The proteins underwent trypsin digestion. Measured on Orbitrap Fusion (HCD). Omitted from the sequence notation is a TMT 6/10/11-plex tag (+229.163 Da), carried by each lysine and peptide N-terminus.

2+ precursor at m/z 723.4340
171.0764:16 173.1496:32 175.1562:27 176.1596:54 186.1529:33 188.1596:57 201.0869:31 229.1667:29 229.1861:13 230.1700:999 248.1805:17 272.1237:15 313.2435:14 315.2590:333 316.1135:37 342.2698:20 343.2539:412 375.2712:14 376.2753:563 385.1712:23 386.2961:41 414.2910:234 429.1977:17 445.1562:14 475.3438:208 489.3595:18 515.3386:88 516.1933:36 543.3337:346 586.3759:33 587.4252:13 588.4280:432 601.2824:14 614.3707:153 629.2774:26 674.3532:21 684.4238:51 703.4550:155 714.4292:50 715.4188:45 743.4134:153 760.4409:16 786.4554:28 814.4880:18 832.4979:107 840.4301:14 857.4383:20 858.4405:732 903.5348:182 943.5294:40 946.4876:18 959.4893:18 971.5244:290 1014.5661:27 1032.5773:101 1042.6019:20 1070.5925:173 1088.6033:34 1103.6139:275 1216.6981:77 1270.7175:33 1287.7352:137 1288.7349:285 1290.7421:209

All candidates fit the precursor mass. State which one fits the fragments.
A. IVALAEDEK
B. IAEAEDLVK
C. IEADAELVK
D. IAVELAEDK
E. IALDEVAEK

B: IAEAEDLVK. Matched b and y ions by option: 4 for A, 16 for B, 10 for C, 6 for D and 6 for E.

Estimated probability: 99%
Fragment assignments: internal-AE 201.0869 | tag ion 230.1700 | internal-AEA 272.1237 | a1 315.2590 | internal-AED 316.1135 | b1 343.2539 | y1 376.2753 | a2 386.2961 | b2 414.2910 | internal-AEDL 429.1977 | internal-EAED 445.1562 | y2 475.3438 | a3 515.3386 | b3 543.3337 | a4 586.3759 | y3 588.4280 | b4 614.3707 | y4 703.4550 | parent-H2O²⁺ 714.4292 | a5 715.4188 | b5 743.4134 | y5-H2O 814.4880 | y5 832.4979 | b6-H2O 840.4301 | b6 858.4405 | y6 903.5348 | a7 943.5294 | b7 971.5244 | y7-H2O 1014.5661 | y7 1032.5773 | a8 1042.6019 | b8 1070.5925 | y8 1103.6139